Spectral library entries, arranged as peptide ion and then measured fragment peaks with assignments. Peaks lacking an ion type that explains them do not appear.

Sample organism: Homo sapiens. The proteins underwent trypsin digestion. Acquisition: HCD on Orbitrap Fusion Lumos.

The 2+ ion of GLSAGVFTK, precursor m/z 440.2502
-----
143.118 ... 100% = a2
120.081 ... 51% = imm. F
709.388 ... 50% = y7
551.319 ... 30% = y5
171.113 ... 26% = b2
395.229 ... 24% = y3
129.102 ... 19% = y1-H2O
248.161 ... 17% = y2
622.356 ... 15% = y6
147.113 ... 15% = y1
228.134 ... 11% = internal AGV
240.134 ... 10% = b3-H2O
216.098 ... 8% = internal SAG
-----
Confidence: 0.99